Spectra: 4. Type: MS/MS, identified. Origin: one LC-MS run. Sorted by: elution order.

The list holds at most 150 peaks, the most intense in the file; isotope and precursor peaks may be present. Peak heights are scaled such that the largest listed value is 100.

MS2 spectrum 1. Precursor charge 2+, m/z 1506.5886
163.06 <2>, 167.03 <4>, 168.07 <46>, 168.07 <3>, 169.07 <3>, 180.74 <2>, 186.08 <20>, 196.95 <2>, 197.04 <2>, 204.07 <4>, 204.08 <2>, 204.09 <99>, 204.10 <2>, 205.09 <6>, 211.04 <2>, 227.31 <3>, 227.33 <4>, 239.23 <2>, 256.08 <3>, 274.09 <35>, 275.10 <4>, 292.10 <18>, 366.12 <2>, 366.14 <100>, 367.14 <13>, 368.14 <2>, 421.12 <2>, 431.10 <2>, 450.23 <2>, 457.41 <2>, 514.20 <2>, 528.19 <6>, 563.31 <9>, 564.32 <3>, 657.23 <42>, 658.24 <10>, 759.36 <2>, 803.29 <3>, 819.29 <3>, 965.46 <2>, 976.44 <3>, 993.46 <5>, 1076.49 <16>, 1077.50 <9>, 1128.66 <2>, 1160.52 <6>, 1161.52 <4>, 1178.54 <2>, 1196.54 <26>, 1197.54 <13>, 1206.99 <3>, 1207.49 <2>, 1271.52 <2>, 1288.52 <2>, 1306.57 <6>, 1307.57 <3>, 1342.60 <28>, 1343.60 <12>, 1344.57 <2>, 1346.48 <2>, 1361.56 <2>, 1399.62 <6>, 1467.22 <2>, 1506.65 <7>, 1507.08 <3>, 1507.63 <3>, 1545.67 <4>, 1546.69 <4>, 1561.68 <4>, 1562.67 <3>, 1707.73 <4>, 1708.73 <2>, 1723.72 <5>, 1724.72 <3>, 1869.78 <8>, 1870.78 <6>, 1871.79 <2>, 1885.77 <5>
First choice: N[+2018.7084]NSDISSTR
Confidence in the match: good, 90%
Mods: an N-glycan of composition HexNAc3Hex6Fuc1NeuAc1 on N1
Elemental formula: C114H190N18O75
Precursor error: +0.6 ppm
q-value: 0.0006
Marked peaks: ox HexHexNAc 366.14 | ox HexNAc 204.09 | ox HexNAc-2H2O 168.07 | ox HexHexNAcNeuAc 657.23 | ox NeuAc-H2O 274.09 | Y1+Fuc 1342.60 | Y1 1196.54 | ox HexNAc-H2O 186.08 | ox NeuAc 292.10 | Y1 13C 1197.54 | ox HexHexNAc 13C 367.14 | Y1+Fuc 13C 1343.60 | ox HexHexNAcNeuAc 13C 658.24 | y(5) 563.31 | Y2 1399.62 | ox HexNAc 13C 205.09 | ox Hex2HexNAc 528.19 | Y5 1885.77 | Y0 993.46 | Y4 1723.72 | Y2+Fuc 1545.67 | Y3 1561.68 | ox NeuAc-H2O 13C 275.10 | Y4 13C 1724.72 | ox HexNAc-2H2O 13C 169.07 | Y3 13C 1562.67 | y(5) 13C 564.32 | ox HexHexNAc 13C2 368.14 | y(4) 450.23

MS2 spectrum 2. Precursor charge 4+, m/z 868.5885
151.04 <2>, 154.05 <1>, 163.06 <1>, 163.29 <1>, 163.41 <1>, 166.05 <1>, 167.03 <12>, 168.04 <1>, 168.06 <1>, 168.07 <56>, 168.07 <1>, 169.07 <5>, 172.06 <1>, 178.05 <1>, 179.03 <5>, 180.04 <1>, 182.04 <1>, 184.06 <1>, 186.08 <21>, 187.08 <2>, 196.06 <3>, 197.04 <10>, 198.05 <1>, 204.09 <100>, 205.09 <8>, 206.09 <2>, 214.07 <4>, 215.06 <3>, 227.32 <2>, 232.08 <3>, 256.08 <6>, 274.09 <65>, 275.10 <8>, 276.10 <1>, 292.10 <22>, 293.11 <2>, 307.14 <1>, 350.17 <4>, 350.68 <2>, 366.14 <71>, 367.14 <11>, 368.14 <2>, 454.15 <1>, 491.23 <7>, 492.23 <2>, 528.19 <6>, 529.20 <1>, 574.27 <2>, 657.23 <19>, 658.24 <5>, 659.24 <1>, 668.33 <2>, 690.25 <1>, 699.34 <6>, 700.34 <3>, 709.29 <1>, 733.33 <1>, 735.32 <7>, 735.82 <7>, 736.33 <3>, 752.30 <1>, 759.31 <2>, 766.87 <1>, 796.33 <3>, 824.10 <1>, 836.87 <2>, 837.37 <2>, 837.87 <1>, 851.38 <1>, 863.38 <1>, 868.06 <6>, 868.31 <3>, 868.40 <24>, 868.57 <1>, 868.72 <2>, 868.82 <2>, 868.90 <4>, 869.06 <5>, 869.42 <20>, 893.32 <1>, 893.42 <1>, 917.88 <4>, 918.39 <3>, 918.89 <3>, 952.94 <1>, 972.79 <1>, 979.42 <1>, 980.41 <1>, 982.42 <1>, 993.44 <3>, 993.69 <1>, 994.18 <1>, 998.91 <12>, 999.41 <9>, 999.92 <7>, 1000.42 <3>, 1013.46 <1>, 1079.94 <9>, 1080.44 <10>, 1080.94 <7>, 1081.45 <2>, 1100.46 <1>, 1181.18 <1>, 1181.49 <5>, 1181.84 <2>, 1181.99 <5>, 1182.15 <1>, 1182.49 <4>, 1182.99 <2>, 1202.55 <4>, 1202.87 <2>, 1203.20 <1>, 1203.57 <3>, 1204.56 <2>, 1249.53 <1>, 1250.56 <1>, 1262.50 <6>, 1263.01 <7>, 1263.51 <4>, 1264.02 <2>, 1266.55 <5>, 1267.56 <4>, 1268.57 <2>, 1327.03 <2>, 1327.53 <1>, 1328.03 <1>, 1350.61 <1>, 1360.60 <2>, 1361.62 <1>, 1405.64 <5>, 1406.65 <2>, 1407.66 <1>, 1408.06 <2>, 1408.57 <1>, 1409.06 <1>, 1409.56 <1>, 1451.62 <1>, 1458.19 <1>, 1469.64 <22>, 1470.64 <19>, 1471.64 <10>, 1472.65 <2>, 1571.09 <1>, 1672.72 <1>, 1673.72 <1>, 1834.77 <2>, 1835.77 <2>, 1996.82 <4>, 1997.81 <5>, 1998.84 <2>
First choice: LGN[+2204.7724]WSAM[+15.9949]PSC[+57.0215]K
Confidence in the match: good, 90%
Mods: an N-glycan of composition HexNAc4Hex5NeuAc2 on N3, oxidation on M7 and carbamidomethylation on C10
Elemental formula: C137H219N21O78S2
Precursor error: -0.2 ppm
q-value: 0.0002
Marked peaks: ox HexNAc 204.09 | ox HexHexNAc 366.14 | ox NeuAc-H2O 274.09 | ox HexNAc-2H2O 168.07 | Y1 1469.64 | ox NeuAc 292.10 | ox HexNAc-H2O 186.08 | ox HexHexNAcNeuAc 657.23 | Y1 13C 1470.64 | Y4²⁺ 998.91 | ox HexHexNAc 13C 367.14 | Y1 13C2 1471.64 | Y5²⁺ 13C 1080.44 | Y5²⁺ 1079.94 | Y4²⁺ 13C 999.41 | ox HexNAc 13C 205.09 | ox NeuAc-H2O 13C 275.10 | Y1²⁺ 13C 735.82 | y(4) 491.23 | Y1²⁺ 735.32 | Y4²⁺ 13C2 999.92 | Y5²⁺ 13C2 1080.94 | ox Hex2HexNAc 528.19 | ox HexHexNAcNeuAc 13C 658.24 | Y4 13C 1997.81 | ox HexNAc-2H2O 13C 169.07 | Y0 1266.55 | Y4 1996.82 | Y3²⁺ 917.88 | Y0 13C 1267.56 | Y3²⁺ 13C 918.39 | Y3²⁺ 13C2 918.89 | Y4²⁺ 13C3 1000.42 | Y1²⁺ 13C2 736.33 | y(7) 796.33 | Y1 13C3 1472.65 | Y3 1834.77 | y(5)-CH4SO 574.27 | y(4) 13C 492.23 | Y2²⁺ 836.87 | ox NeuAc 13C 293.11 | Y5²⁺ 13C3 1081.45 | ox HexHexNAc 13C2 368.14 | Y3 13C 1835.77 | Y2²⁺ 13C 837.37 | Y0 13C2 1268.57 | b(7)-NH3 759.31 | ox HexNAc-H2O 13C 187.08 | Y2 13C 1673.72 | Y2 1672.72 | Y2²⁺ 13C2 837.87 | ox NeuAc-H2O 13C2 276.10 | ox HexHexNAcNeuAc 13C2 659.24 | y(6) 709.29 | ox Hex2HexNAc 13C 529.20

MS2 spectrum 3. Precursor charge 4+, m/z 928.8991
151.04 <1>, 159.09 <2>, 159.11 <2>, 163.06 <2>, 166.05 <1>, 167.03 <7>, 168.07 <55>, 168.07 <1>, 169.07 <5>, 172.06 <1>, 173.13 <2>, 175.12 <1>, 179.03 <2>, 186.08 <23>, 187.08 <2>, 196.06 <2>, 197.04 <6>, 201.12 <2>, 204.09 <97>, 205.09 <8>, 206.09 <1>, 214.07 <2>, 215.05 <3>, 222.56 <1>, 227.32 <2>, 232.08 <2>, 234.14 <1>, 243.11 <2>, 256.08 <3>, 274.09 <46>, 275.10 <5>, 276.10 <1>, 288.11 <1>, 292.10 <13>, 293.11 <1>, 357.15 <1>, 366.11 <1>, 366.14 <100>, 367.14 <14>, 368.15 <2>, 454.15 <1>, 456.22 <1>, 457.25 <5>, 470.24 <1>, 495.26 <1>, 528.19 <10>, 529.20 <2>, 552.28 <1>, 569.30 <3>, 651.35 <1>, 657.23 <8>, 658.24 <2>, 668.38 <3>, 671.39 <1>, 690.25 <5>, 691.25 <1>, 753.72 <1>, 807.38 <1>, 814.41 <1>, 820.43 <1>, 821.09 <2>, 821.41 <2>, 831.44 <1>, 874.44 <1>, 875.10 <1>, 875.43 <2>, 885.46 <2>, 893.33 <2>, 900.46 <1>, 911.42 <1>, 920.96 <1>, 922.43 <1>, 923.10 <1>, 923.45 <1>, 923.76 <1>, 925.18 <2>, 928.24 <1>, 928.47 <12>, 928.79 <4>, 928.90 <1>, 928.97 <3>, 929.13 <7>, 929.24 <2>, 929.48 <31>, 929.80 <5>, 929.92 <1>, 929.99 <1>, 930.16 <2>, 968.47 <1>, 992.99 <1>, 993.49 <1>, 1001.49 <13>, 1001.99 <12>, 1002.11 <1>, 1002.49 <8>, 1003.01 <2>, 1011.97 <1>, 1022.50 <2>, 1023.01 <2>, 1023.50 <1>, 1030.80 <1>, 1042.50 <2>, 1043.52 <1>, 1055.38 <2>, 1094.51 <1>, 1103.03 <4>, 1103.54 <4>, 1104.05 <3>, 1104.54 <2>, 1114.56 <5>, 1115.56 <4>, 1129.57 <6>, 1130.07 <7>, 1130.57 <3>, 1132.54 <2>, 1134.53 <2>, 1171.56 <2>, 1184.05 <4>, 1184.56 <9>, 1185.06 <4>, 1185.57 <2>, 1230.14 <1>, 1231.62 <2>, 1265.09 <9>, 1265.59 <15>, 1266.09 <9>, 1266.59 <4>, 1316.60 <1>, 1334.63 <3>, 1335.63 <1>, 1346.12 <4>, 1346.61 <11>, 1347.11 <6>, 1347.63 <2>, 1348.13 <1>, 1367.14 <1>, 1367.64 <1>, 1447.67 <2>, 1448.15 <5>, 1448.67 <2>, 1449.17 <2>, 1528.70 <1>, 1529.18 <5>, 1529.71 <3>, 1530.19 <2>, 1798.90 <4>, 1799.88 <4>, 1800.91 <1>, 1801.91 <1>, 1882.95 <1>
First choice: VNQNLVYESGSLN[+1913.6770]FSK
Confidence in the match: good, 90%
Mods: an N-glycan of composition HexNAc4Hex5NeuAc1 on N13
Elemental formula: C152H242N26O80
Precursor error: +0.1 ppm
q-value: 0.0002
Marked peaks: ox HexHexNAc 366.14 | ox HexNAc 204.09 | ox HexNAc-2H2O 168.07 | ox NeuAc-H2O 274.09 | ox HexNAc-H2O 186.08 | Y4²⁺ 13C 1265.59 | ox HexHexNAc 13C 367.14 | ox NeuAc 292.10 | Y1²⁺ 1001.49 | Y1²⁺ 13C 1001.99 | Y5²⁺ 13C 1346.61 | ox Hex2HexNAc 528.19 | Y4²⁺ 1265.09 | Y4²⁺ 13C2 1266.09 | Y3²⁺ 13C 1184.56 | ox HexHexNAcNeuAc 657.23 | ox HexNAc 13C 205.09 | Y1²⁺ 13C2 1002.49 | Y5²⁺ 13C2 1347.11 | ox NeuAc-H2O 13C 275.10 | ox HexNAc-2H2O 13C 169.07 | Y2²⁺ 13C 1103.54 | Y5²⁺ 1346.12 | Y3²⁺ 1184.05 | Y2²⁺ 1103.03 | Y3²⁺ 13C2 1185.06 | Y0 1798.90 | Y4²⁺ 13C3 1266.59 | Y2²⁺ 13C2 1104.05 | b(5) 569.30 | b(6) 668.38 | internal SL-CO 173.13 | ox Hex2HexNAc 13C 529.20 | ox HexHexNAcNeuAc 13C 658.24 | internal SL 201.12 | y(8)-H2O 821.41 | Y2²⁺ 13C3 1104.54 | ox HexNAc-H2O 13C 187.08 | ox HexHexNAc 13C2 368.15 | internal NQ 243.11 | ox NeuAc 13C 293.11 | b(5)-NH3 552.28 | y(2) 234.14 | y(4) 495.26 | b(6)-NH3 651.35 | y(9) 968.47 | ox NeuAc-H2O 13C2 276.10 | internal NQN 357.15 | b(7)-NH3 814.41 | b(7) 831.44 | internal NQNL 470.24 | ox HexNAc 13C2 206.09 | precursor⁴⁺ 928.90

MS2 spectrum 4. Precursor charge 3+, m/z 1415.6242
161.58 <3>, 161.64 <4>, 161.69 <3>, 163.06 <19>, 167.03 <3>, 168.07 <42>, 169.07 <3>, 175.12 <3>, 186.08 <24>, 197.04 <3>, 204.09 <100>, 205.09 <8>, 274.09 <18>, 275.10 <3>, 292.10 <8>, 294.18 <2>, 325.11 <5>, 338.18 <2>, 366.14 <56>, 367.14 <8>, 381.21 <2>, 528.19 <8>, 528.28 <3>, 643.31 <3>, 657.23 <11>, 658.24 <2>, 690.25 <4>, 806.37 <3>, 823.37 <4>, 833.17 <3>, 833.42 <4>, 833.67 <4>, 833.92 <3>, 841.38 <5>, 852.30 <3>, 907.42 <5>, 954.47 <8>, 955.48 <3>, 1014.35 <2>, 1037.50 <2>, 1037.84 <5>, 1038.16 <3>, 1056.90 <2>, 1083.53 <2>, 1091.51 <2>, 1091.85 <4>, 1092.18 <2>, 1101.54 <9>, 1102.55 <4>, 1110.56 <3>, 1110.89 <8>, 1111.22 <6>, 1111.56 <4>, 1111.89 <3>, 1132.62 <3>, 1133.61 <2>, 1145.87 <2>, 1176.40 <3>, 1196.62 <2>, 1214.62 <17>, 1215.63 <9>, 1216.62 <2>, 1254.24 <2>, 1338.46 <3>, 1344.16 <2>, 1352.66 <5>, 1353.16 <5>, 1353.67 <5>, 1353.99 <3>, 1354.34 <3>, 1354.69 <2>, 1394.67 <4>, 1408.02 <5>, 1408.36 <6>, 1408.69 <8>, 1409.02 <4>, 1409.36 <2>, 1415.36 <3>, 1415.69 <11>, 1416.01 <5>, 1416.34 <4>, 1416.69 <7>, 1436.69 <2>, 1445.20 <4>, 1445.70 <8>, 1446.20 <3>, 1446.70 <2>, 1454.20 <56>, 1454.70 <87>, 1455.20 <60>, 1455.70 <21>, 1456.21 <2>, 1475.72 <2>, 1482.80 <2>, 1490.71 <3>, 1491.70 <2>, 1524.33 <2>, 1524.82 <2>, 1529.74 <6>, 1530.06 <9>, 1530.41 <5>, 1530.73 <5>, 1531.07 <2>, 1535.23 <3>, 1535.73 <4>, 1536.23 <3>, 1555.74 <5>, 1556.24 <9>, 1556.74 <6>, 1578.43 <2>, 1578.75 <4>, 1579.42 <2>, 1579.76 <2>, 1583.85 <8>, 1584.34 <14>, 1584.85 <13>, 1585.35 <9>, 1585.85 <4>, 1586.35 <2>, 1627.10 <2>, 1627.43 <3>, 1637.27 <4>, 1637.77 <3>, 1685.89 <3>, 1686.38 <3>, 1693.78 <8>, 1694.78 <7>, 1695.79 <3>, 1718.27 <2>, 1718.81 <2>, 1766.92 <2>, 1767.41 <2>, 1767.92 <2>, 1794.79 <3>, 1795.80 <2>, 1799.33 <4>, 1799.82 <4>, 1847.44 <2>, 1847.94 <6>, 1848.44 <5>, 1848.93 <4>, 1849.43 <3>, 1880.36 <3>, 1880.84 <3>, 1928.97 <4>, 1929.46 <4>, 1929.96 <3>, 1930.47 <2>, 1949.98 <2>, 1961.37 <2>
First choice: ELC[+57.0215]TISHIFIPAMGNITYDFSFK with an N-glycan of about 1541 Da, composition not settled
Confidence in the match: good, 90%
Marked peaks: ox HexNAc 204.09 | Y1²⁺ 13C 1454.70 | Y1²⁺ 13C2 1455.20 | Y1²⁺ 1454.20 | ox HexHexNAc 366.14 | ox HexNAc-2H2O 168.07 | ox HexNAc-H2O 186.08 | Y1²⁺ 13C3 1455.70 | b(10) 1214.62 | Y2²⁺ 13C 1556.24 | b(9) 1101.54 | b(10) 13C 1215.63 | ox Hex2HexNAc 528.19 | ox HexHexNAc 13C 367.14 | b(8) 954.47 | ox HexNAc 13C 205.09 | Y2²⁺ 13C2 1556.74 | Y0²⁺ 1352.66 | Y0²⁺ 13C2 1353.67 | Y2²⁺ 1555.74 | Y0²⁺ 13C 1353.16 | Y2³⁺ 13C 1037.84 | y(7) 907.42 | b(7) 841.38 | b(7)-H2O 823.37 | b(9) 13C 1102.55 | ox HexNAc-2H2O 13C 169.07 | y(4) 528.28 | y(13) 1490.71 | y(6) 806.37 | y(5) 643.31 | Y2³⁺ 13C2 1038.16 | b(8) 13C 955.48 | Y3³⁺ 1091.51 | b(10) 13C2 1216.62 | y(3) 381.21 | Y2³⁺ 1037.50 | b(10)-H2O 1196.62 | y(2) 294.18 | internal ISH 338.18 | b(9)-H2O 1083.53

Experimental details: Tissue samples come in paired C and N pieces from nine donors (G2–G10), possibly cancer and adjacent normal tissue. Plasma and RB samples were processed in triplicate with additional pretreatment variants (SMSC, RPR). Recorded for this sample: material: plasma. Cleaved with trypsin. Peptides were fragmented with HCD.